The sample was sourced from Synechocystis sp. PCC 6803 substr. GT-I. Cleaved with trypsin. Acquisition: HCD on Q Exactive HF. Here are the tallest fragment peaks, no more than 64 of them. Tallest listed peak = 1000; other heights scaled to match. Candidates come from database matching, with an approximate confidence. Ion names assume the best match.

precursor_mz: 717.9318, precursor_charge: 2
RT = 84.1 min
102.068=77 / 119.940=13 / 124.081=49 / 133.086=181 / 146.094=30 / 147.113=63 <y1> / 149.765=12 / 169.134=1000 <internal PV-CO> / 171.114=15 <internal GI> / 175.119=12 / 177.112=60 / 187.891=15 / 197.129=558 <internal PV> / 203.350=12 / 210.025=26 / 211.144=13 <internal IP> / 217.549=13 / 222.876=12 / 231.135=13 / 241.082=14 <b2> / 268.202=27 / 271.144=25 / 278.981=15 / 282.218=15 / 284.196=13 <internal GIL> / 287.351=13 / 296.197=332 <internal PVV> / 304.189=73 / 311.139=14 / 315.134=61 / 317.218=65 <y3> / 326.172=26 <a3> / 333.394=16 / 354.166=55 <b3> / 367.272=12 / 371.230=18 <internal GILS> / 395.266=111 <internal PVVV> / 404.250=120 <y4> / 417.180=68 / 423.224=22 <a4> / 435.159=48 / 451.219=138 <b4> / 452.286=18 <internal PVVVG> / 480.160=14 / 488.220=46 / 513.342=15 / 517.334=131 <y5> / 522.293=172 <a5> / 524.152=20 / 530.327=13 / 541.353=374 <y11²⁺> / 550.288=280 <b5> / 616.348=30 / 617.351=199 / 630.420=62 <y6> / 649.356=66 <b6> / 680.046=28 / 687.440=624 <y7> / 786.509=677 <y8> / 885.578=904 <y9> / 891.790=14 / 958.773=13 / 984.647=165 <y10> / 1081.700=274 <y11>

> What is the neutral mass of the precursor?
1433.849 Da, the result of (m/z minus 1.00728) times 2.

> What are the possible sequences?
{"(pyro)-QEIPVVVGILSGLK": "confident, 99%"}

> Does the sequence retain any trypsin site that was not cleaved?
The peptide contains none.

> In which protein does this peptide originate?
Sll0736 protein (sll0736, P74629), residues 333 to 346.

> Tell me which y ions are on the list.
y1, y3, y4, y5, y6, y7, y8, y9, y10 and y11.

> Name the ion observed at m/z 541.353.
Peak at m/z 541.353, assigned y11²⁺: the last 11 residues (PVVVGILSGLK), charge 2+.